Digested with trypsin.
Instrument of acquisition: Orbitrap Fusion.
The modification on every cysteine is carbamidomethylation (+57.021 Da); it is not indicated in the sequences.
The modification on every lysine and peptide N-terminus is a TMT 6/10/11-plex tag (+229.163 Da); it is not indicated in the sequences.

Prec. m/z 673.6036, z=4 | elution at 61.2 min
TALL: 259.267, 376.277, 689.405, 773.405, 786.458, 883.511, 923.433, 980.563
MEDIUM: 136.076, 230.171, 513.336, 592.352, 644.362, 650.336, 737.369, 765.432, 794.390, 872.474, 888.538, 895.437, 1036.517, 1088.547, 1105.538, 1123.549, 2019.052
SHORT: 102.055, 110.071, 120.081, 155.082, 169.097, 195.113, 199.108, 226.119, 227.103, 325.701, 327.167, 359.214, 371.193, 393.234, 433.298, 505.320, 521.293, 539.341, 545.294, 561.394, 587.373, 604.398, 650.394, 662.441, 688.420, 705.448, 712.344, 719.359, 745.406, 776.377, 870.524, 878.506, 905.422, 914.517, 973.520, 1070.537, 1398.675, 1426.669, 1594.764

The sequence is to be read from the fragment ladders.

Charge 4+ and m/z 673.6036 put the neutral mass of the precursor at 2690.385 Da.

y ions: C-terminus first, starting mass water plus a proton (19.018):
y1 376.277: +357.259 = K(+229.16)
y2 505.320: +129.043 = E
y3 592.352: +87.032 = S
y4 689.405: +97.053 = P
y5 786.458: +97.053 = P
y6 883.511: +97.053 = P
y7 980.563: +97.052 = P
Gap from the last y ion to MH+: 1710.83 = an open gap

In the b series, reading runs from the N-terminus and begins at a proton (1.007):
b1 393.234: +392.227 = Y with the terminal +229.16
b2 521.293: +128.059 = Q
b3 650.336: +129.043 = E
b4 737.369: +87.033 = S
b5 794.390: +57.021 = G
b6 923.433: +129.043 = E
b7 1036.517: +113.084 = L/I
b8 1123.549: +87.032 = S

Across the two ladders, b 1123.549 to the complement of y 980.563: 588.29 = an open gap

Reading, N- to C-terminus: YQESGELS[gap 588.29]PPPPSEK (unresolved stretches are given as masses). L = Leu or Ile.

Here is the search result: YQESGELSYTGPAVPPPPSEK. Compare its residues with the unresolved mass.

588.29 Da is YTGPAV, whose residues add up to 588.291.
Peptide mass: 2690.385 Da (calculated).

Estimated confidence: almost certain, 99%
Assigned peaks: 102.055: imm E, 136.076: imm Y, 155.082: internal GP, 169.097: internal PA, 195.113: internal PP, 226.119: internal GPA, 230.171: tag ion, 327.167: internal TGPA, 376.277: y1, 393.234: b1, 505.320: y2, 521.293: b2, 592.352: y3, 644.362: y11-NH3 2+, 650.336: b3, 689.405: y4, 719.359: b4-H2O, 737.369: b4, 776.377: b5-H2O, 786.458: y5, 794.390: b5, 883.511: y6, 895.437: a6, 905.422: b6-H2O, 923.433: b6, 980.563: y7, 1036.517: b7, 1105.538: b8-H2O, 1123.549: b8, 1426.669: b11-H2O, 1594.764: b13-H2O